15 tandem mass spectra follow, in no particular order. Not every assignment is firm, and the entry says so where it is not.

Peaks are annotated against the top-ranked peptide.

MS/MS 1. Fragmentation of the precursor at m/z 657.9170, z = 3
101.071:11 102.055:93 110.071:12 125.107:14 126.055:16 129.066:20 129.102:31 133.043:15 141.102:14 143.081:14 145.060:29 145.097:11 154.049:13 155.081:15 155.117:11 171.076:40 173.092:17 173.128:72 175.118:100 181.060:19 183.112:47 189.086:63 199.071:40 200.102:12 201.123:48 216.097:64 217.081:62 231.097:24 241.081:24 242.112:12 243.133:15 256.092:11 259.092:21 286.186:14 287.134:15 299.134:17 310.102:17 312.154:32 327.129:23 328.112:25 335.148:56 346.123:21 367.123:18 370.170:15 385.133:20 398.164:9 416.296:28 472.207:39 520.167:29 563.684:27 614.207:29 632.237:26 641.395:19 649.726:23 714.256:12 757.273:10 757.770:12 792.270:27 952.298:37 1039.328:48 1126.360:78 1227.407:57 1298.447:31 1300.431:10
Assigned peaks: 175.118 y1; 102.055 E immonium; 1126.360 y8; 173.128 a2; 216.097 internal SGA; 189.086 internal TS; 217.081 internal SE; 1227.407 y9; 335.148 y2; 1039.328 y7; 201.123 b2; 183.112 b2-H2O; 199.071 internal SE-H2O; 171.076 internal TS-H2O; 472.207 y3; 952.298 y6; 312.154 b3-H2O; 1298.447 y10; 145.060 internal SG; 614.207 y9++; 520.167 y7++; 792.270 y5; 563.684 y8++; 632.237 y4; 328.112 internal SEE-H2O; 241.081 internal EE-H2O; 231.097 internal EE-CO; 649.726 y10++; 259.092 internal EE; 346.123 internal SEE; 129.066 internal GA; 173.092 internal AT; 155.081 internal AT-H2O; 287.134 internal SGAA; 133.043 C(cam) immonium; 143.081 internal AA; 200.102 internal GAA; 757.770 y13++ isotope; 110.071 H immonium; 101.071 internal GA-CO; 145.097 internal AT-CO; 757.273 y13++
Candidates:
1. LSEESGAATSSC(+57.02)C(+57.02)C(+57.02)HC(+57.02)R 0.99
PTMs: carbamidomethylation on C12, carbamidomethylation on C13, carbamidomethylation on C14 and carbamidomethylation on C16; Theoretical neutral mass: 1970.7339 Da; Error: -2.4 ppm; Intensity explained: 81%; Taxon: Rattus norvegicus

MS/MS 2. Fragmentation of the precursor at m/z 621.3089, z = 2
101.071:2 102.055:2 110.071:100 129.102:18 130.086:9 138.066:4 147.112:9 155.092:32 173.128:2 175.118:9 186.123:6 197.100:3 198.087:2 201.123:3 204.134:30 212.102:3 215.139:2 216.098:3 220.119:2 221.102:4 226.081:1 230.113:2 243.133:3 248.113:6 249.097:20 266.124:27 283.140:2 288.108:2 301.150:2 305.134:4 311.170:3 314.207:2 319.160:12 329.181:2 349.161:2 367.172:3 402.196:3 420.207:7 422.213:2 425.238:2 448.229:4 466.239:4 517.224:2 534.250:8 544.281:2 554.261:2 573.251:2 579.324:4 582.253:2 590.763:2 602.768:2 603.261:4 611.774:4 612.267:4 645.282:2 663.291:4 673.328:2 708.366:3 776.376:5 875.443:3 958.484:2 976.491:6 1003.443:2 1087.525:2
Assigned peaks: no ion series assigned
Candidates: unidentified

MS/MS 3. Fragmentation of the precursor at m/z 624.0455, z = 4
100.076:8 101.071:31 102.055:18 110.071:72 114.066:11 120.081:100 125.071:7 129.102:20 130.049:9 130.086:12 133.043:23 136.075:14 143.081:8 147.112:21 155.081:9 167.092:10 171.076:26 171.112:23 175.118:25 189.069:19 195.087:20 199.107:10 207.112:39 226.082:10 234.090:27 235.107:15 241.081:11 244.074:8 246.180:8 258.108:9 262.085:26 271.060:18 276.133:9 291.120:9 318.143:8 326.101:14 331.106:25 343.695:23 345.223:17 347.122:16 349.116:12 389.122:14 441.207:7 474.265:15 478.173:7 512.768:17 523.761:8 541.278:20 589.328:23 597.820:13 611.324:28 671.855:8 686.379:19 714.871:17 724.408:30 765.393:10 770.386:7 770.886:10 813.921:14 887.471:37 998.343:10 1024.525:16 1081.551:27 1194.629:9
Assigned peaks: no ion series assigned
Candidates: none found

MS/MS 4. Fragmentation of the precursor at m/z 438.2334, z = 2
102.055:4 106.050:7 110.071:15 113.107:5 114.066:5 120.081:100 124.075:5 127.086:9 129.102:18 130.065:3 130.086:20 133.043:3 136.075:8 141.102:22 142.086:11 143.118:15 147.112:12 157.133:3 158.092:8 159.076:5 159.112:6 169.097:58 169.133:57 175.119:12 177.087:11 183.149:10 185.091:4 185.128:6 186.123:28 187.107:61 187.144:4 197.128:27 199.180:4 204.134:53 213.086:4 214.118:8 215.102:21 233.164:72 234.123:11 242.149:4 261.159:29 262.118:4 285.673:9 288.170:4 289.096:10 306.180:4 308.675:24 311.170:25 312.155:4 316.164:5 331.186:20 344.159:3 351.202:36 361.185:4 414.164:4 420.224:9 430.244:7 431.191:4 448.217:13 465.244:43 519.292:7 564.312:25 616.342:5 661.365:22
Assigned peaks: no ion series assigned
Candidates: no peptide assigned

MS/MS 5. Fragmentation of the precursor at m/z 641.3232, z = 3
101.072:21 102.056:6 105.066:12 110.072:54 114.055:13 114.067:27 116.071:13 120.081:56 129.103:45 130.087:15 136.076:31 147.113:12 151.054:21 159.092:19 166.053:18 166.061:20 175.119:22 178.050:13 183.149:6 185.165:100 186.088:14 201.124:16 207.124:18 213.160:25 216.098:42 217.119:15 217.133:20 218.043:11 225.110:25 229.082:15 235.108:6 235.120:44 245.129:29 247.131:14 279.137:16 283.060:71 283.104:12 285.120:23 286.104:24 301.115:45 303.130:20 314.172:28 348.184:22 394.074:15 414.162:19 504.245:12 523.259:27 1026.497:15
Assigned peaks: no ion series assigned
Candidates: unidentified

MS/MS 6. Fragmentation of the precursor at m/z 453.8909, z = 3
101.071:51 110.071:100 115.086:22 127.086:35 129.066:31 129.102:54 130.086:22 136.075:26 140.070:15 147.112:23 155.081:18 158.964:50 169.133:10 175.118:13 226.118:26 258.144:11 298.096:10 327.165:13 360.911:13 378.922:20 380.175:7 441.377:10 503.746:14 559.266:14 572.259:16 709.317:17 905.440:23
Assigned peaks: 110.071 H immonium; 129.102 y1-H2O; 101.071 a2; 127.086 internal GP-CO; 129.066 b2; 226.118 b3; 147.112 y1; 905.440 y7; 130.086 y1-NH3; 155.081 internal GP; 709.317 y5; 572.259 y4; 559.266 y9-NH3++; 503.746 y8++; 327.165 internal PQT; 258.144 y2-NH3; 298.096 internal HC(+57.02)
Candidates:
1. AGPQTPVHC(+57.02)HQK 0.98
PTMs: carbamidomethylation on C9; Theoretical neutral mass: 1358.6514 Da; Error: -0.4 ppm; Intensity explained: 72%; Taxon: Rattus norvegicus

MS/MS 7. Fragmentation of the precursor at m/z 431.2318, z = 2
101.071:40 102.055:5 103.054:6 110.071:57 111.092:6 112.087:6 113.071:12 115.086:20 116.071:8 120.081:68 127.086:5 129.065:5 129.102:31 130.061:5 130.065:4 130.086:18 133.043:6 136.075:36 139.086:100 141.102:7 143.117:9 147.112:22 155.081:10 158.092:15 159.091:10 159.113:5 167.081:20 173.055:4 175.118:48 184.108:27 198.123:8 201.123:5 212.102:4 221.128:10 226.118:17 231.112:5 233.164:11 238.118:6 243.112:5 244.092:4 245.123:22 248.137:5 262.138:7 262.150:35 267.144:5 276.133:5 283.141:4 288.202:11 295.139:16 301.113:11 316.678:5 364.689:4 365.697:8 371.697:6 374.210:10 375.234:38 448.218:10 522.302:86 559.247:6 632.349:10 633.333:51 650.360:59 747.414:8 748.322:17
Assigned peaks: no ion series assigned
Candidates: none found

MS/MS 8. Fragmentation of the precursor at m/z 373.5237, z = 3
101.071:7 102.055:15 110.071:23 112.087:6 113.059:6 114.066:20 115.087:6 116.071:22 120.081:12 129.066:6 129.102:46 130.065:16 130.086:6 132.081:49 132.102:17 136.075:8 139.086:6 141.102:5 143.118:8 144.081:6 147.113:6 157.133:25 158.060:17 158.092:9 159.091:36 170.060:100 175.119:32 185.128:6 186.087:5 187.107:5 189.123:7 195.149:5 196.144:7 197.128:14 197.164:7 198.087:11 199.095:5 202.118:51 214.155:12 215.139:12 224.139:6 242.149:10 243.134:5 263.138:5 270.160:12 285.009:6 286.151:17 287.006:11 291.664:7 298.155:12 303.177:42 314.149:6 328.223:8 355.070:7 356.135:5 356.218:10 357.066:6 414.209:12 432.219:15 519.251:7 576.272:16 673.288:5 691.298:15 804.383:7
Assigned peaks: 303.177 y2; 159.091 W immonium; 175.119 y1; 286.151 y2-NH3; 576.272 y5; 691.298 y6; 102.055 E immonium; 432.219 y3; 414.209 y3-H2O; 298.155 b2-NH3; 158.092 b2++; 804.383 y7; 519.251 y4; 101.071 Q immonium; 112.087 R-NH3 immonium; 673.288 y6-H2O
Candidates:
1. WKIDGSEQR 0.99
PTMs: none; Theoretical neutral mass: 1117.5516 Da; Error: -2.1 ppm; Intensity explained: 28%; Taxon: Rattus norvegicus

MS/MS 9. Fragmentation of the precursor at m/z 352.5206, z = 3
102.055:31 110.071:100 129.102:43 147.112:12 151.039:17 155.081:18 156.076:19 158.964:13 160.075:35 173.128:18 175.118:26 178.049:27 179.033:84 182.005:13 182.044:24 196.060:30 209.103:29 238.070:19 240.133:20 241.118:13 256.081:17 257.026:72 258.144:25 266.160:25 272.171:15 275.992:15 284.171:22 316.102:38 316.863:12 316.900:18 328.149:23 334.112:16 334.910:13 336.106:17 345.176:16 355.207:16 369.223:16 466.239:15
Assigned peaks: 110.071 H immonium; 129.102 y1-H2O; 102.055 E immonium; 258.144 b2; 266.160 y2-H2O; 328.149 b3-NH3; 284.171 y2; 240.133 b2-H2O; 355.207 y3; 345.176 b3; 466.239 y4-H2O; 241.118 b2-NH3; 147.112 y1
Candidates:
1. KESLNEAHK 0.80
2. other 0.20

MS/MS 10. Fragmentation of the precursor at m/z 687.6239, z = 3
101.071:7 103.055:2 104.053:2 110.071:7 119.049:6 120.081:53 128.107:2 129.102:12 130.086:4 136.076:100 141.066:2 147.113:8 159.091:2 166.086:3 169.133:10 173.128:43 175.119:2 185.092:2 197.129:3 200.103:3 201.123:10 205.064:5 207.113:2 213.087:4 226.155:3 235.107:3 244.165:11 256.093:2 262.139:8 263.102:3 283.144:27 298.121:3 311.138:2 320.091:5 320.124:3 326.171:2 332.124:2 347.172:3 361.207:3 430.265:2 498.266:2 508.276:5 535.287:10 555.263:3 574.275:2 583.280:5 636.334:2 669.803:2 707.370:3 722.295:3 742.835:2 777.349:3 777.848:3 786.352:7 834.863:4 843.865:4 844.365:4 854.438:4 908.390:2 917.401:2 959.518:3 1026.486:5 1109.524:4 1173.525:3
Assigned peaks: no ion series assigned
Candidates: unassigned

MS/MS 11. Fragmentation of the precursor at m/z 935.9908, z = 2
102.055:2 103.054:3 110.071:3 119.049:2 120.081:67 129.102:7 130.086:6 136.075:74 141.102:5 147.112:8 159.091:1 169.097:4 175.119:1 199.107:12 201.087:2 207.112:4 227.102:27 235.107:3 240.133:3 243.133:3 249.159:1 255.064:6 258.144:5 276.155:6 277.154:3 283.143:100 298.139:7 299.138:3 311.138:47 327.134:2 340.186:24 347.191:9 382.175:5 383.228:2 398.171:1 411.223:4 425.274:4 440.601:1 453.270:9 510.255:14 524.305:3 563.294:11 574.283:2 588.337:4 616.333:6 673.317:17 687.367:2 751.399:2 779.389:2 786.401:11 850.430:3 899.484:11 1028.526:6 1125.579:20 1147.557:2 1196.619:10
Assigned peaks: no ion series assigned
Candidates: unassigned

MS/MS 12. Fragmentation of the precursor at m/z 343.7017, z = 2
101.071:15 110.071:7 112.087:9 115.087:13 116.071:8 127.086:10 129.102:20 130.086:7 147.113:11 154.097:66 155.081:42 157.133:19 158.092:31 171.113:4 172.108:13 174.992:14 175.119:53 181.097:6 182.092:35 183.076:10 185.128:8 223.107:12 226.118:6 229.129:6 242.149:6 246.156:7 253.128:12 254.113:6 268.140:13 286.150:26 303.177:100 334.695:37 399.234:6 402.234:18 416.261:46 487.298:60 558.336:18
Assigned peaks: 303.177 y3; 487.298 y5; 175.119 y1; 416.261 y4; 334.695 parent-H2O++; 182.092 b2-H2O; 158.092 y1-NH3; 286.150 y3-NH3; 157.133 internal AL-CO; 558.336 y6; 101.071 a1; 172.108 a2; 253.128 b3-H2O; 183.076 b2-NH3; 112.087 R-NH3 immonium; 185.128 internal AL; 246.156 y2; 229.129 y2-NH3; 254.113 b3-NH3; 399.234 y4-NH3; 242.149 internal ALG; 171.113 internal LG
Candidates:
1. QAALGAR 0.99
PTMs: none; Theoretical neutral mass: 685.3871 Da; Error: +2.5 ppm; Intensity explained: 68%; Taxon: Rattus norvegicus

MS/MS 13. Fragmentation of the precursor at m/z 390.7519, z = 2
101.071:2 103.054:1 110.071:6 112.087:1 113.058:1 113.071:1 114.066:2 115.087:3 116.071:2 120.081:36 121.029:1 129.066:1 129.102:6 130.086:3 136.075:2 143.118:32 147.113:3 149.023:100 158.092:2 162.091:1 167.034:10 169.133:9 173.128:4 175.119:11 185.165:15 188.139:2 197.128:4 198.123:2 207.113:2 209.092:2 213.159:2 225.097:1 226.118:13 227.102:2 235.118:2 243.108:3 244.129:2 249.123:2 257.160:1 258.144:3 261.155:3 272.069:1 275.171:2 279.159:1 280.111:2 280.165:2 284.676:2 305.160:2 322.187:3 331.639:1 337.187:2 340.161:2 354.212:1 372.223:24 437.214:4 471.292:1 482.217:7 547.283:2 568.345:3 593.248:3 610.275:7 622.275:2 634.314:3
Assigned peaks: 372.223 y3; 185.165 a2; 129.102 y1-H2O; 147.113 y1; 258.144 y2-NH3; 130.086 y1-NH3; 568.345 y5; 284.676 y5++; 275.171 y2; 213.159 b2; 101.071 Q immonium; 257.160 y2-H2O; 354.212 y3-H2O; 471.292 y4
Candidates:
1. VLPVPQK 0.80
2. other 0.20

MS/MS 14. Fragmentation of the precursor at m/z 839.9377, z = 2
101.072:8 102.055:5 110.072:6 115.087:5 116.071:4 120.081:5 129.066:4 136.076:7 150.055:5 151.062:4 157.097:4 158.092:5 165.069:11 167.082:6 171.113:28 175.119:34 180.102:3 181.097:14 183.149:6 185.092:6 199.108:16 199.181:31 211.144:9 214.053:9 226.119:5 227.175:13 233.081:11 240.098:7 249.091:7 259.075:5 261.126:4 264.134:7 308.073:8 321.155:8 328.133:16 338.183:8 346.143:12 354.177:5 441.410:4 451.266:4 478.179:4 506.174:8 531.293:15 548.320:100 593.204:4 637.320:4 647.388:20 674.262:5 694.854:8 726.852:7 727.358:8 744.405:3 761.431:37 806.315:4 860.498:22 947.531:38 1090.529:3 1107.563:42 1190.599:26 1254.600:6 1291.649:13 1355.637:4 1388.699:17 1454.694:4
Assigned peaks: no ion series assigned
Candidates: none found

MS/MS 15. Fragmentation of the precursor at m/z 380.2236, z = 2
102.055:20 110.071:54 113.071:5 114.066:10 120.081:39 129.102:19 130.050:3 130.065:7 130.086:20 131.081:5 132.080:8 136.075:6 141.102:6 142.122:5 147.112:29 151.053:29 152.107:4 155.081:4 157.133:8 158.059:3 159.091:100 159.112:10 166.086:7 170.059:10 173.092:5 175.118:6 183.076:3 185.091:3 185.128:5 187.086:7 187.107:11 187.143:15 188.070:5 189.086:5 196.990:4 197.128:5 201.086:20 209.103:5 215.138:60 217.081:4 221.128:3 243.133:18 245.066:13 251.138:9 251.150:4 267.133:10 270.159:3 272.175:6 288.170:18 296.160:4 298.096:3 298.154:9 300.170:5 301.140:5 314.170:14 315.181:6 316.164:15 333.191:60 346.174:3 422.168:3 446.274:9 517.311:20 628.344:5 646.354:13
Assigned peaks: no ion series assigned
Candidates: none found

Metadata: The sample material stems from Rattus norvegicus. Proteolysis: trypsin.